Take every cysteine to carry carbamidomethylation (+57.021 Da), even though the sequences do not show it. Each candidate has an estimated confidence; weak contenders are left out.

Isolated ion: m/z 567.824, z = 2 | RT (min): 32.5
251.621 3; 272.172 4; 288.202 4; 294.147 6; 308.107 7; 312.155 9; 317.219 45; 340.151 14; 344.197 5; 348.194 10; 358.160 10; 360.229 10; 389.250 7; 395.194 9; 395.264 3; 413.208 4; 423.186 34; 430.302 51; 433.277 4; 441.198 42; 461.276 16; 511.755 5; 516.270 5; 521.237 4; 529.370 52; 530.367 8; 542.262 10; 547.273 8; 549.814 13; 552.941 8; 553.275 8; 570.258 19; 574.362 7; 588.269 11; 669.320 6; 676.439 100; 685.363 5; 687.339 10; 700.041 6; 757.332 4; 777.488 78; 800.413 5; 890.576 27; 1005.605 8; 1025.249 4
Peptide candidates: {"EDLTFVLIGK": "99%"}
Modifications: none
Molecular formula: C53H87N11O16
Monoisotopic mass: 1133.6332 Da
Share of listed intensity explained: 70%
Backbone bonds with an ion: 7 of 9
From protein: Peptidase, M16 (Pitrilysin) family (MXAN_0792, Q1DE68)
Protein positions: 447-456
Protein's organism: Myxococcus xanthus
Cleavage: one end was not made by the enzyme
Order taken from the database: I8-K10
Peak identities: y6 (676.439); y7 (777.488); y5 (529.370); y4 (430.302); y3 (317.219); b4-H2O (441.198); y8 (890.576); int. LTFV (461.276); b3-H2O (340.151); b5-H2O (588.269); int. TFV (348.194); b3 (358.160); b6-H2O (687.339); int. FVL (360.229); y9 (1005.605); y7++ (389.250); b7-H2O (800.413)

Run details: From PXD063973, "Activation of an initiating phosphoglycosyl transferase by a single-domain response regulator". The sample was sourced from Myxococcus xanthus DK 1622. The sample: strain: DK1622 background; material: cells. Proteins were cut into peptides with trypsin. Instrument = Orbitrap Exploris 480; fragmentation = HCD.